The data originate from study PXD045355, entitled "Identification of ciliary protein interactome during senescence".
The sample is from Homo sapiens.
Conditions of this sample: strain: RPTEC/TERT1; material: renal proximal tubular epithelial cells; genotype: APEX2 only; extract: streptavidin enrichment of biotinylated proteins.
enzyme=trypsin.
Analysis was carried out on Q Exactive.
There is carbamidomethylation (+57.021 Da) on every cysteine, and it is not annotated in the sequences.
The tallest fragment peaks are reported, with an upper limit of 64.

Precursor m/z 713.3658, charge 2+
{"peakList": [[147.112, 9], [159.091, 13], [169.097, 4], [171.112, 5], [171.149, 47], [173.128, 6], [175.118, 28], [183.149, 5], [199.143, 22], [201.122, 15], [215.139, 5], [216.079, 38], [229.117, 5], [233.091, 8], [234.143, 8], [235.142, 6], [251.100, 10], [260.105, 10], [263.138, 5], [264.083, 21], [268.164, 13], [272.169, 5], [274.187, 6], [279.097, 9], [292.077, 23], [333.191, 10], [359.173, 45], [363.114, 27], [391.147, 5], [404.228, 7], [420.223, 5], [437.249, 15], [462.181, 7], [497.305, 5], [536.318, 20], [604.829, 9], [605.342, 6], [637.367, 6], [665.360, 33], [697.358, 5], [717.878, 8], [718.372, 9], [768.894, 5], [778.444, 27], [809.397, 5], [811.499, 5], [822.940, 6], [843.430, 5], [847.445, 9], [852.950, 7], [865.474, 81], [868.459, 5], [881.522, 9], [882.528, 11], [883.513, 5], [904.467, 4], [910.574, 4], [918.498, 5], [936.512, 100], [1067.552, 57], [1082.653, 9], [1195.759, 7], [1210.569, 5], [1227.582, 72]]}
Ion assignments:
175.118,y1
274.187,y2
437.249,y3
536.318,y4
665.360,y5
778.444,y6
865.474,y7
936.512,y8
1067.552,y9
1227.582,y10
199.143,b2
359.173,b3
420.223,y3-17
918.498,y8-18
171.149,a2
173.128,SL-28 internal
201.122,SL internal
229.117,EV internal
235.142,VY-28 internal
260.105,VC internal
263.138,VY internal
264.083,CM-28 internal
292.077,CM internal
363.114,CMA internal
391.147,VCM internal
462.181,VCMA internal
Rank 1: VVCMASLEVYVR, probability 99%
Mods: only the fixed ones | Molecular formula: C62H104N16O18S2 | Precursor error: +1.0 ppm | Backbone bonds with an ion: 10 of 11 | From protein: Acetyl-CoA carboxylase 2 (ACACB, O00763) | Measured neutral mass: 1424.717 Da | Order not shown by the fragments: none